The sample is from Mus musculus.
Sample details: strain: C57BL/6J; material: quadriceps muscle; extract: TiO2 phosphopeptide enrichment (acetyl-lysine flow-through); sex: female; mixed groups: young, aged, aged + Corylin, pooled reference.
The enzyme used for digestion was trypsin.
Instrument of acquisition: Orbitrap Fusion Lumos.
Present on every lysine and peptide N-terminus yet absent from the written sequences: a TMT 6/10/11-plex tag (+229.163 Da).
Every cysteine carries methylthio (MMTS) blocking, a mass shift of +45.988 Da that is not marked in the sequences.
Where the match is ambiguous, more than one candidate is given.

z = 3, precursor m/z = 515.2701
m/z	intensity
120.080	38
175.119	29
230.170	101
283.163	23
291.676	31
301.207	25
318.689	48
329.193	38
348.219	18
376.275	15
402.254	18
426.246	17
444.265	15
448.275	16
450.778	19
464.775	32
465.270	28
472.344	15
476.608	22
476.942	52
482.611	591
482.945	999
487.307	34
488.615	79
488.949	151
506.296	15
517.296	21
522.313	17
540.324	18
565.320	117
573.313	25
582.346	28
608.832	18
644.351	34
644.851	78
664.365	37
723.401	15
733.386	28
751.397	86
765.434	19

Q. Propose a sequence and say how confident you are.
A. AFS[+79.9663]FSLPRPGR
Match confidence: confident, 99%

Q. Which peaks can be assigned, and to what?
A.
175.119: y1
329.193: y3
582.346: y5
291.676: y5^2
348.219: y6^2
465.270: y8^2
301.207: b1
448.275: b2
565.320: y5-17
283.163: y5-17^2
765.434: y7-17
573.313: y10-98^2
517.296: b3-98
664.365: b4-98
751.397: b5-98
482.611: parent-98^3
120.080: imm. F
230.170: tag ion
482.945: parent-98^3+i

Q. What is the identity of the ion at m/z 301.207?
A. The annotation at m/z 301.207 is b1, which stands for the first residue (A), charge 1+.

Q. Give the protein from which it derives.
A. RAS guanyl-releasing protein 2 (Rasgrp2, Q9QUG9), residues 573 to 583.

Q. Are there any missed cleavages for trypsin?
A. Count: 0.